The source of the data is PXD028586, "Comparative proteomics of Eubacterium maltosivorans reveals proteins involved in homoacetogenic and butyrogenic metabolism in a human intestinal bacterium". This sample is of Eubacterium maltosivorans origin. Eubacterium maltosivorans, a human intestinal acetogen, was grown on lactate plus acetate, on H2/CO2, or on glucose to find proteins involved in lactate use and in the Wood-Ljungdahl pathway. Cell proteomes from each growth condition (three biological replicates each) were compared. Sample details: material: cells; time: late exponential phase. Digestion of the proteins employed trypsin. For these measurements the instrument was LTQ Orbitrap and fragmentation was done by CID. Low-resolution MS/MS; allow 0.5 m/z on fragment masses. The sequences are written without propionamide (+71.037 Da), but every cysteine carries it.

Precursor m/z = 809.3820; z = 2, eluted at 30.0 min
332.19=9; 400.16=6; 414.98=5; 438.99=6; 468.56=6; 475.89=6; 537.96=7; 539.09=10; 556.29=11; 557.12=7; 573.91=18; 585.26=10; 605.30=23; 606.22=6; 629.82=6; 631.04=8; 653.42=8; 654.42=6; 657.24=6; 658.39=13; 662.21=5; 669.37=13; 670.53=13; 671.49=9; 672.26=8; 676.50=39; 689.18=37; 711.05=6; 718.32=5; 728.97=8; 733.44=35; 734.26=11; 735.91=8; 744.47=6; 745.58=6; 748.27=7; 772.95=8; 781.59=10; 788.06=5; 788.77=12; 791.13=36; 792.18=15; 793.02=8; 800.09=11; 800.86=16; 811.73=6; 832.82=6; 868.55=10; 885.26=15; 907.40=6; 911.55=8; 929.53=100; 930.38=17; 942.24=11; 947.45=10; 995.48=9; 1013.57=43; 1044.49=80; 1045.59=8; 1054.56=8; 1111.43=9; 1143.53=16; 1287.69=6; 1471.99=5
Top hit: ANDSSVDPVGACVGQK - 99%
Calculated monoisotopic mass: 1616.7464 Da | Mass error: +1.9 ppm | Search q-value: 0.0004 | Neutral mass: 1616.749 Da
Labelled peaks:
mz,ion
332.19,y3 +GQK
605.30,y5 +CV
676.50,y6 +A
733.44,y7 +G
929.53,y9 +PV
1044.49,y10 +D
1143.53,y11 +V
689.18,b7
885.26,b9 +PV
942.24,b10 +G
1013.57,b11 +A
658.39,y6-H2O
911.55,y9-H2O
556.29,b6-H2O
995.48,b11-H2O
606.22,y5 13C
734.26,y7 13C
930.38,y9 13C
1045.59,y10 13C